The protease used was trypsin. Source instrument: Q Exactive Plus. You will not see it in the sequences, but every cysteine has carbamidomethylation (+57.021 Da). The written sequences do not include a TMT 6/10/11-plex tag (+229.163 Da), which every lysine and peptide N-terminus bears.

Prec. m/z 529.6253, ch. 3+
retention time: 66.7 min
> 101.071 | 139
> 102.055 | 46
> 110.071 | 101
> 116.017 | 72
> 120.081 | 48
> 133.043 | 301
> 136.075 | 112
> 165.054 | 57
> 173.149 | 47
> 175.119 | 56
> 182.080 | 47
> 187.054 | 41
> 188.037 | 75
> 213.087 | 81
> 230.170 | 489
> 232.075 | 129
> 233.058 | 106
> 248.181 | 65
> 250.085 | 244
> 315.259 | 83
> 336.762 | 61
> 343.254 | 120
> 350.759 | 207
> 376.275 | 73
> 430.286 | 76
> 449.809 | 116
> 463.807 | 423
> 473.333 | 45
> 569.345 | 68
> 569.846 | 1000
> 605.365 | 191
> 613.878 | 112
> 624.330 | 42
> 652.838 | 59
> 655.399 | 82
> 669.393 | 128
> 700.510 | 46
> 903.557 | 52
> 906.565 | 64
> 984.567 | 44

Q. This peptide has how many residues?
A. 10 residues.

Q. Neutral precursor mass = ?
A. 1585.854 Da, which is the difference m/z − 1.00728 multiplied by 3.

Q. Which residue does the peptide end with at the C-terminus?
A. The residue is alanine (A).

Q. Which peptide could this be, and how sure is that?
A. {"LKPEPDAQCA": "99%"}

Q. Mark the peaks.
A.
ion	m/z
Q immonium	101.07
E immonium	102.06
C(cam) immonium	133.04
internal PD	213.09
whole tag	230.17
y2-H2O	232.08
y2	250.09
a1	315.26
b1	343.25
b2++	350.76
b4++	463.81
b6++	569.85
b7++	605.37
b8++	669.39
b2	700.51

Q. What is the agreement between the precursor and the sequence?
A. The calculated m/z equals 529.6253; accordingly, the error equals +0.1 ppm.

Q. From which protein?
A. Albumin (ALB, P35747), residues 139 to 148; number of other genes with the same peptide: 1.

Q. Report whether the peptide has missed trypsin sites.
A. The peptide contains none.